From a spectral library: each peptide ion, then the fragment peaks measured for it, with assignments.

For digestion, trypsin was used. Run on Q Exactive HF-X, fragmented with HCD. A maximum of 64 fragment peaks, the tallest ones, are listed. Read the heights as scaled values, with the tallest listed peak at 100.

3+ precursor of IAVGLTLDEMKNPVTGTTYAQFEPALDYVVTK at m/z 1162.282
129.1042   14.2 [y1-H2O], 133.0879   19.8, 147.1148   6.0 [y1], 177.1149   6.8,
185.1312   15.5 [b2], 229.1217   10.2 [internal-LD], 248.1651   14.3 [y2], 284.2011   8.0 [b3],
300.9322   7.3, 313.2260   6.9 [a4], 341.2231   15.9 [b4], 347.2327   14.8 [y3],
355.2384   7.3, 397.2139   8.4 [internal-PALD], 405.1819   6.0 [internal-QFE], 424.2598   6.8,
426.3128   8.8 [a5], 446.3052   9.4 [y4], 454.3079   10.3 [b5], 503.2969   8.9 [y9^2],
537.3491   15.4 [b6-H2O], 546.3284   5.8, 555.3699   6.9, 594.8236   7.3,
609.3699   16.7 [y5], 650.4243   7.4 [b7-H2O], 659.3338   7.7, 691.8770   5.7 [b13^2],
724.3949   11.6 [y6], 783.4754   7.1 [b8], 792.4370   6.5, 837.4685   5.8,
903.4818   7.5, 912.4997   18.4, 912.9892   8.0 [b18-NH3^2], 919.4695   7.5,
920.4874   8.0, 1005.5754   100.0 [y9], 1029.5303   5.6 [b20-H2O^2], 1043.5479   6.0 [b10],
1100.0463   9.6, 1100.5447   15.3, 1109.0413   8.6, 1116.6090   7.9 [y10-H2O],
1134.6206   44.4 [y10], 1171.6544   8.9 [b11], 1176.6042   5.7, 1188.6428   19.8,
1281.6886   47.6 [y11], 1285.7025   19.3 [b12], 1287.6676   6.0, 1322.7031   5.8,
1323.7137   21.6, 1324.7185   30.3, 1392.7227   11.3 [y12-NH3], 1409.7540   20.5 [y12],
1471.8081   7.2, 1472.7792   6.2, 1480.7898   21.9 [y13], 1481.8098   27.9 [b14],
1582.8882   6.1 [b15], 1586.8234   6.2, 1587.8057   6.1, 1643.8463   10.2 [y14]
Match probability: 99%

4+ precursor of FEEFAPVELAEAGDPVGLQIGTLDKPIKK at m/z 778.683
102.0568   18.8 [imm. E], 120.0827   24.8 [imm. F], 129.1042   8.3 [y1-H2O], 147.1148   6.6 [y1],
169.1359   16.0 [internal-PV-CO], 173.0947   7.2 [internal-AE-CO], 173.1308   11.1, 185.1308   7.5 [internal-LA],
197.1311   13.0 [internal-PV], 201.0899   24.7 [internal-AE], 201.1236   4.3, 249.1269   23.6 [a2],
272.1276   4.6 [internal-AEA], 275.2110   6.2 [y2], 277.1221   31.6 [b2], 314.1760   7.6 [internal-ELA],
326.1754   26.5 [internal-PVE], 339.2444   4.9 [internal-KPI], 348.1595   5.1 [internal-EFA], 355.1286   4.4,
361.1685   4.4, 397.2132   6.6 [internal-APVE], 406.1665   16.0 [b3], 439.2611   11.4 [internal-PVEL],
475.2245   13.3, 477.2061   8.0 [internal-EEFA], 485.3515   16.7 [y4], 495.3005   4.8 [internal-PVGLQ],
510.3013   7.6 [internal-PVELA], 531.7682   16.8, 536.3436   10.0 [y15^3], 539.2902   5.9,
553.2371   5.4 [b4], 567.2867   11.9, 596.2808   7.7 [a5], 610.3284   5.1,
613.4481   18.0 [y5], 624.2741   28.7 [b5], 639.3440   11.8 [internal-PVELAE], 705.9463   18.7 [y13^2],
710.3810   6.5, 721.3315   6.9 [b6], 730.9540   4.8, 780.4349   5.1,
794.9998   5.3 [y15-H2O^2], 795.4988   5.9 [y15-NH3^2], 804.0095   100.0 [y15^2], 820.3995   11.2 [b7],
861.5230   14.5 [y16^2], 882.4258   4.6, 890.0343   63.5 [y17^2], 925.5549   42.6 [y18^2],
949.4431   52.3 [b8], 981.0718   8.7 [y19-H2O^2], 990.0765   31.0 [y19^2], 999.6339   20.7 [y9],
1025.5941   25.2 [y20^2], 1062.5278   12.5 [b9], 1082.1375   5.9 [y21^2], 1112.7200   11.3 [y10],
1133.5673   4.5 [b10], 1240.7900   8.0 [y11], 1355.6689   4.2, 1410.8920   10.4 [y13]
Match probability: 99%

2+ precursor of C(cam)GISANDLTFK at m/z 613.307
101.0728   24.3, 102.0569   9.6, 110.0730   13.9, 120.0827   23.0 [imm. F],
127.0522   23.2, 129.1043   19.3 [y1-H2O], 130.0883   11.1 [y1-NH3], 133.0450   23.2 [a1],
136.0777   34.3, 143.1201   5.9, 147.1150   24.7 [y1], 167.0839   20.3,
175.1219   10.8, 177.1050   9.0, 183.1157   10.6, 185.0949   11.3,
190.0671   14.7 [a2], 200.1423   9.9, 201.1258   7.7, 207.1159   17.8,
216.1019   7.4, 218.0625   98.0 [b2], 233.0989   9.7, 247.1112   22.6,
258.1488   5.8 [internal-GIS], 262.1545   7.5, 265.1219   31.0, 275.1065   21.0,
286.1249   7.0, 292.1334   11.4, 293.1174   6.8, 294.1861   16.6 [y2],
303.1529   32.6 [a3], 331.1479   53.0 [b3], 347.1971   6.7, 357.2547   9.3,
375.1721   5.9, 388.1506   6.2 [internal-SAND], 395.2349   23.6 [y3], 403.1671   66.0,
421.1767   21.4, 425.2200   22.5, 459.2722   13.4, 508.3204   12.8 [y4],
516.2524   13.8, 524.2901   24.3 [y10-H2O^2], 534.2622   7.7, 547.2800   7.8,
556.7805   7.5, 557.2823   10.5, 595.3283   100.0, 604.3010   8.3 [parent-H2O^2],
621.3455   9.2, 694.3983   74.7, 737.3911   19.2 [y6], 807.4833   54.1,
808.4319   23.8 [y7], 825.4370   8.4, 895.4639   94.6 [y8], 918.5214   5.7,
935.5454   24.2, 975.4952   5.7, 1008.5498   17.8 [y9], 1065.5703   10.9 [y10]
Match probability: 99%

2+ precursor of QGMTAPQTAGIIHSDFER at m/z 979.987
107.9376   3.2, 163.4106   3.9, 175.1214   12.5 [y1], 186.0900   7.8 [b2],
200.1058   3.6, 226.1220   9.6 [internal-PQ], 290.1203   4.2 [internal-GMT], 300.1050   6.2 [b3-NH3],
300.9344   3.4, 309.1606   4.8 [internal-PQT-H2O], 317.1321   12.9 [b3], 327.1703   8.6 [internal-PQT],
340.1660   8.9, 343.1480   8.1, 357.1270   3.3, 358.1769   4.7 [internal-QTAG],
361.1564   4.2 [internal-GMTA], 380.1975   4.0, 383.1434   23.4, 398.2072   5.0 [internal-TAPQ],
400.1705   8.3 [b4-H2O], 401.1542   12.6 [b4-NH3], 413.2202   11.5, 418.1806   6.8 [b4],
426.1867   7.6, 427.1803   3.4, 443.2136   3.9, 444.1984   4.1,
451.2359   18.1 [y3], 453.1970   3.5, 454.1817   16.4, 471.2083   17.1 [b5-H2O],
472.1943   9.5 [b5-NH3], 489.2191   12.9 [b5], 566.2644   5.6 [y4], 568.3234   4.9,
653.2979   17.3 [y5], 718.3674   3.2, 726.8745   5.6 [y13-H2O^2], 735.8800   61.5 [y13^2],
771.3995   13.3 [y14^2], 790.3580   29.2 [y6], 821.9247   8.2 [y15^2], 844.4263   3.6,
866.3630   3.3, 887.4423   4.2 [y16^2], 903.4451   25.7 [y7], 961.9700   3.3,
962.4718   11.5, 970.9830   49.7 [parent-H2O^2], 971.4762   100.0 [parent-NH3^2], 1016.5297   5.3 [y8],
1073.5516   29.3 [y9], 1083.5645   5.4, 1095.5352   6.5, 1144.5901   17.3 [y10],
1245.6389   14.2 [y11], 1337.6567   4.8, 1373.6941   4.7 [y12], 1453.7275   3.9 [y13-NH3],
1470.7537   92.9 [y13], 1472.7252   4.7, 1541.7999   9.0 [y14], 1642.8395   5.3 [y15]
Match probability: 99%